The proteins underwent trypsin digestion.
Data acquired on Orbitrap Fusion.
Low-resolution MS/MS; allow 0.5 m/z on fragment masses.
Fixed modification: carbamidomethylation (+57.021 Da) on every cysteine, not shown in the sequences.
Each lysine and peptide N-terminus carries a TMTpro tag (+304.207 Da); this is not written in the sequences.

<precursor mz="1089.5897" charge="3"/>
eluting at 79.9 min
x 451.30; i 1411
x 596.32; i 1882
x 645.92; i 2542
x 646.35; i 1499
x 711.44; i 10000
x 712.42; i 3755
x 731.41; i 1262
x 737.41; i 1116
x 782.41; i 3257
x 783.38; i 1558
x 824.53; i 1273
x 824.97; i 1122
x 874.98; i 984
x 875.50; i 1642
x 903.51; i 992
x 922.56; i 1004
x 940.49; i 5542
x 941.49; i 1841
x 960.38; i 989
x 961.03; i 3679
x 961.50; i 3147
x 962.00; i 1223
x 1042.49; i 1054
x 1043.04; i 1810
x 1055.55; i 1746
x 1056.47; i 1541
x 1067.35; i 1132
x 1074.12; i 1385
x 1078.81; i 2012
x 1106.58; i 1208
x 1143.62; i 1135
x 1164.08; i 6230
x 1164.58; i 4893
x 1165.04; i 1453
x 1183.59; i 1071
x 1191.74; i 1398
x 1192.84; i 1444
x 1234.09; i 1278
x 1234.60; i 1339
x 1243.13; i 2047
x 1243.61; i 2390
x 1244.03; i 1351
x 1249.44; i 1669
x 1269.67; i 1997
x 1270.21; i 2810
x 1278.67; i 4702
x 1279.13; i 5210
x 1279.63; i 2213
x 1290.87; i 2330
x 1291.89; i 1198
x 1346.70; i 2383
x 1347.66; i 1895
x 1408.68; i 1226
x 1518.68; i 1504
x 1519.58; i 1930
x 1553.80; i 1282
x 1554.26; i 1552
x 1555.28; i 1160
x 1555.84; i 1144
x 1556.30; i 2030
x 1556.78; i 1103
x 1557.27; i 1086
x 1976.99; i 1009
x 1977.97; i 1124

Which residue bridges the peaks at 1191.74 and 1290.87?
The step is 99.13; valine (V) has residue mass 99.07 and matches it.

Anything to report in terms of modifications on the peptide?
No, nothing to report.

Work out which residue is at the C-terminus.
That is lysine (K).

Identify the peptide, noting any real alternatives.
- KGQGVLVGNWTGDYQDGTAPYK, probability 0.99

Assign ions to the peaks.
y1 (451.30); y2-H2O or b6++ (596.32); b7++ (645.92); y3 (711.44); y3 isotope (712.42); y10++ or b9++ (731.41); b1 (737.41); y4 (782.41); y4 isotope (783.38); b10++ (824.53); b11++ (875.50); y13++ or b12++ (903.51); b3 (922.56); y6 (940.49); y6 isotope (941.49); y14++ (960.38); b13++ (961.50); b14++ (1043.04); y7 (1055.55); b5 (1078.81); b15++ (1106.58); b16++ (1164.08); y8 (1183.59); b6 (1191.74); b17++ (1192.84); b18++ (1243.61); b19-H2O++ (1269.67); b19++ (1279.13); b7 (1290.87); b7 isotope (1291.89); y9 (1346.70); y9 isotope (1347.66); b21++ (1408.68); y11 (1518.68); y15 (1976.99); y15 isotope (1977.97)

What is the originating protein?
Protein-glutamine gamma-glutamyltransferase 4 (TGM4, A0A5F8AHV0), residues 224 to 245; the same sequence is also encoded elsewhere (other genes: 1).